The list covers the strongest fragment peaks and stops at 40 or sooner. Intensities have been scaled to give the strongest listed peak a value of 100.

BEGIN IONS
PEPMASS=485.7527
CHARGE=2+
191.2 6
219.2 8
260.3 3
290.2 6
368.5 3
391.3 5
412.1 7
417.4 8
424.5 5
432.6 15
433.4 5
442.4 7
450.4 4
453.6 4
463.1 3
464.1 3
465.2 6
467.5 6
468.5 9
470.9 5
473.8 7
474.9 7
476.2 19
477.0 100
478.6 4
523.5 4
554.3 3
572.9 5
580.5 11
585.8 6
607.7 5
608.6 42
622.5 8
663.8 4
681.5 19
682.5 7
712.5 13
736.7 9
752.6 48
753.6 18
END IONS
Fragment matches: 417.4 -> y4, 580.5 -> y5 +Y, 681.5 -> y6 +T, 752.6 -> y7 +A, 450.4 -> y8^2 +F, 219.2 -> b2 +AF, 290.2 -> b3 +A, 391.3 -> b4 +T, 554.3 -> b5 +Y, 736.7 -> b7-17, 191.2 -> a2, 477.0 -> precursor-18^2, 682.5 -> y6 13C
Proposed peptide: AFATYAQAK
Certainty: almost certain, 99%
Error: -1.2 ppm
Bonds covered: 5 of 8
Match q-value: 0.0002
Source protein: Alpha-1,4 glucan phosphorylase (SELMODRAFT_164611, D8QTF4)
Species: Selaginella moellendorffii
Measured neutral mass: 969.491 Da
Residues whose order the peaks leave open: A6-K9

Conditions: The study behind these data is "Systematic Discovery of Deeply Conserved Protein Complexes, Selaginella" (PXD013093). The sample analysed here came from Selaginella moellendorffii. Sample details: run type: fraction series; material: green tissue; extract: native protein extract, size exclusion chromatography; fraction: SEC fraction 20. Peptides were produced with trypsin as the protease. Instrument of acquisition: Orbitrap Fusion Lumos. Fragment m/z values are accurate only to about 0.5.